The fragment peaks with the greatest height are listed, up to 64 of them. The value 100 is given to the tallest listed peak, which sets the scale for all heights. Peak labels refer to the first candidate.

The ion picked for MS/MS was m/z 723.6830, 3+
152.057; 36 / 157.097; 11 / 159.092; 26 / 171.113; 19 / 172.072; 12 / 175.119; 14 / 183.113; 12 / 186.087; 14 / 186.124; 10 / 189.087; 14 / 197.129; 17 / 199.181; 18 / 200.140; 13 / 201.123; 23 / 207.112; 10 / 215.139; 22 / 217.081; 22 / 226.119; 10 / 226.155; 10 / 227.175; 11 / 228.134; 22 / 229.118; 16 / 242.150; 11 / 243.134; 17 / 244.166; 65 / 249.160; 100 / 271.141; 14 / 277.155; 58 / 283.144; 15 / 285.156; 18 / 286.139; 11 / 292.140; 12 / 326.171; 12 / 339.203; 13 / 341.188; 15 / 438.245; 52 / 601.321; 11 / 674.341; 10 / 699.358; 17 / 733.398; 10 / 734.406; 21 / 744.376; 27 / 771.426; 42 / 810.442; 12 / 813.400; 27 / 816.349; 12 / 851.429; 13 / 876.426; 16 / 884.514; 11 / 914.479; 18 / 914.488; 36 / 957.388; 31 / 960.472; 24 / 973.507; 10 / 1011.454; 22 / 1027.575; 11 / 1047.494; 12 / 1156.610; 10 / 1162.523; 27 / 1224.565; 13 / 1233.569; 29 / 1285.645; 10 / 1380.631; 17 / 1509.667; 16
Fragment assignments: 341.188 [y(2)+] | 438.245 [y(3)+] | 699.358 [y(5)+] | 813.400 [y(6)+] | 960.472 [y(7)+] | 1047.494 [y(8)+] | 1162.523 [y(9)+] | 1233.569 [y(10)+] | 1380.631 [y(11)+] | 1509.667 [y(12)+] | 277.155 [b(2)+] | 249.160 [a(2)+] | 271.141 [internal-NGV] | 285.156 [internal-LNG] | 286.139 [internal-GVE]
Proposed peptide: YLLNGVEFADSFNFNPH[Carbamidomethyl]K (confidence 65%); or YLLNGVEFADSFNFNPHK[Carbamidomethyl] (confidence 5%); or something else (confidence 30%)
The fragments leave the site open.
Measured neutral mass: 2168.027 Da

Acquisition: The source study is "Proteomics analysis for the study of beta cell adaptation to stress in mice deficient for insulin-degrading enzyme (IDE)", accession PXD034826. Taxonomy: Mus musculus. Conditions of this sample: strain: NOD; material: pancreatic islets. Proteins were proteolysed with trypsin. The instrument used was timsTOF. The software merged each recognised isotope cluster into one peak at charge 1.